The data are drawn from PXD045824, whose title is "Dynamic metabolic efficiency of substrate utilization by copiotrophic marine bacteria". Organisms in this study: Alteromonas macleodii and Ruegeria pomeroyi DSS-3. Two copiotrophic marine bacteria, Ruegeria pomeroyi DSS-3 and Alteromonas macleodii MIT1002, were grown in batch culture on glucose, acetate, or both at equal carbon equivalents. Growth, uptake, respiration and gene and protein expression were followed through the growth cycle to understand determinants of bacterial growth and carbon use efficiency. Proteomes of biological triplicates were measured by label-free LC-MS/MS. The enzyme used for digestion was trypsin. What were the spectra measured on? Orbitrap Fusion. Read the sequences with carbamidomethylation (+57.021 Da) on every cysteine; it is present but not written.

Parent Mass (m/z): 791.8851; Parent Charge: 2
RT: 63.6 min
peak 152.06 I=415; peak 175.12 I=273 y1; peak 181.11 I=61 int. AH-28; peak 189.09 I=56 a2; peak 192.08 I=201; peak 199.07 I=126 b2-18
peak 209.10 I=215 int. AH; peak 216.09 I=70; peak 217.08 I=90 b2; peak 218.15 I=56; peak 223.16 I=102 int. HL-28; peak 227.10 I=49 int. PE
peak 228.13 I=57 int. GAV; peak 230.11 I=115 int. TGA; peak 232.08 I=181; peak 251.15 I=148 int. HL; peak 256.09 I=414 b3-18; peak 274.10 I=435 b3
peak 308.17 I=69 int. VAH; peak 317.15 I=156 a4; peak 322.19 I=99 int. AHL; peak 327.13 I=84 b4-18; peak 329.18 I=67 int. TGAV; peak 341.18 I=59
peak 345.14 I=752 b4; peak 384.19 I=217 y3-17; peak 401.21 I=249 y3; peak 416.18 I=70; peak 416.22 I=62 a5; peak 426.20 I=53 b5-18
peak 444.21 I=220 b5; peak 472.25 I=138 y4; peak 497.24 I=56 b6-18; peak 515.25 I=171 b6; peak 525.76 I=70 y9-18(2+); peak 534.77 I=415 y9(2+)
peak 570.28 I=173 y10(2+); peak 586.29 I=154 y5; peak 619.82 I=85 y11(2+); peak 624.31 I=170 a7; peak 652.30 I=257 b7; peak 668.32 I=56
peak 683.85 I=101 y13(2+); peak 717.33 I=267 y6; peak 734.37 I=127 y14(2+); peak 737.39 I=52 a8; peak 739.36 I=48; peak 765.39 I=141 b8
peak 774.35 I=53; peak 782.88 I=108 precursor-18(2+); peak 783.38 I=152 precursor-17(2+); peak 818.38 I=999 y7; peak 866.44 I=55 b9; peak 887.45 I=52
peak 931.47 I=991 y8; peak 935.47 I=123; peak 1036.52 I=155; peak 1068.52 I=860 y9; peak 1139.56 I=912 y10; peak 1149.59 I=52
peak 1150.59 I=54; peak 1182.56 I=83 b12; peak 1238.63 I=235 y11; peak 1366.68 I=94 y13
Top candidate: DTGAVAHLTMNAPER [0.99]
Modifications: none | Formula: C65H107N21O23S | Calculated mass: 1581.7569 Da | Precursor error: -0.8 ppm | Share of listed intensity explained: 87% | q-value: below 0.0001 | Precursor neutral mass: 1581.756 Da | Residues whose order the peaks leave open: P13-E14